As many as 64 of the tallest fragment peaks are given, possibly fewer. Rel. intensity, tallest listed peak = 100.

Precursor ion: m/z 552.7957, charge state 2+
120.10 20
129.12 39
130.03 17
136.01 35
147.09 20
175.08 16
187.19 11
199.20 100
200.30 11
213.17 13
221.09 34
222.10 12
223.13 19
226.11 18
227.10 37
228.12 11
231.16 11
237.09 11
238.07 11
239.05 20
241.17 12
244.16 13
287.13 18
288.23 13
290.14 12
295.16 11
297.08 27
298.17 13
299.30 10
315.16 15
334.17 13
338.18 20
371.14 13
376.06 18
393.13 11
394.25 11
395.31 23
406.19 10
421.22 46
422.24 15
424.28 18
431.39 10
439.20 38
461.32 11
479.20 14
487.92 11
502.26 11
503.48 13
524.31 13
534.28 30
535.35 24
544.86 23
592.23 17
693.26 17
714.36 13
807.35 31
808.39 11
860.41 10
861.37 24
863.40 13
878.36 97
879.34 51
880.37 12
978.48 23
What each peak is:
175.08: y1 +R
376.06: y3 +NS
479.20: y4 +C
592.23: y5 +L
693.26: y6 +T
807.35: y7 +N
878.36: y8 +A
227.10: b2 +LI
244.16: y2-H2O
860.41: y8-H2O
861.37: y8-NH3
394.25: b4-H2O
199.20: a2
395.31: b4-NH3 or y7-H2O(2+)
808.39: y7 M+1
879.34: y8 M+1
Shortlist:
1) LIANTLCNSR (confidence 99%)
PTMs: none
Elemental formula: C45H81N15O15S
Backbone bonds with an ion: 7 of 9
Protein: Factor VII-activating protease (HABP2, Q14520)
Position in protein: 471-480
Protein's organism: Homo sapiens
Measured neutral mass: 1103.577 Da
Residues the ladder does not order: N8-S9

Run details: Sample species: Homo sapiens. The sample: material: cerebrospinal fluid. Proteolysis: trypsin. MS/MS on Orbitrap Fusion Lumos, fragmentation by HCD. Fragment tolerance: 0.5 m/z.